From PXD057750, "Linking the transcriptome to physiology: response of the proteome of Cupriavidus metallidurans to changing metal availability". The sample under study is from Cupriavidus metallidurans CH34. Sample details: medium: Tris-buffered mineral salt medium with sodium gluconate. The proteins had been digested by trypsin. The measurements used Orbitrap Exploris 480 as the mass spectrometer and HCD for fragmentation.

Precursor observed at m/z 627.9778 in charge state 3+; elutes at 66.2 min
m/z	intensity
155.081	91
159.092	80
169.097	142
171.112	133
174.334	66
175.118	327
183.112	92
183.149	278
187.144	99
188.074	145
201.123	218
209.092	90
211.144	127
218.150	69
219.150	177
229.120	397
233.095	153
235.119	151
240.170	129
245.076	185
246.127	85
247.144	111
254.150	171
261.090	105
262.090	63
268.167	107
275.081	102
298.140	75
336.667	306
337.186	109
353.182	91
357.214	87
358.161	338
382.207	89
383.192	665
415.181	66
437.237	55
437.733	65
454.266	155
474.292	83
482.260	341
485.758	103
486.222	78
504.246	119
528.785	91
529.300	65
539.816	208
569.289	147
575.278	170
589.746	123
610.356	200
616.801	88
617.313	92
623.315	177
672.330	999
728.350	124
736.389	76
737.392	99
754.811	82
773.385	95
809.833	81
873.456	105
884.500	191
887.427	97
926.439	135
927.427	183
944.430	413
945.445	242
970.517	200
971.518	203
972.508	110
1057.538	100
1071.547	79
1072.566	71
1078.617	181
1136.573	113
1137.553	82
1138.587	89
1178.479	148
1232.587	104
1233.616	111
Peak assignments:
y1: 175.118
a2: 201.123
b2: 229.120
PIG internal: 268.167
AEP internal: 298.140
y6(2+): 336.667
b3: 358.161
PIGN internal: 382.207
DELG internal: 415.181
y4-H2O: 486.222
y4: 504.246
y11-NH3(2+): 569.289
y5: 575.278
y6: 672.330
b7: 728.350
y7: 773.385
y8: 887.427
y9-H2O: 926.439
y9-NH3: 927.427
y9: 944.430
y10: 1057.538
y11-H2O: 1136.573
y11-NH3: 1137.553
Peptide matches:
1. IDELGAEPIGNTPAEAER (high)
PTMs: none
Mass error: -0.0 ppm
Share of listed intensity explained: 38%
Bond coverage: 11 of 17
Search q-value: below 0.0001
From protein: Extra-cytoplasmic solute receptor protein (bug, Q1LGE5)
Position in protein: 294-311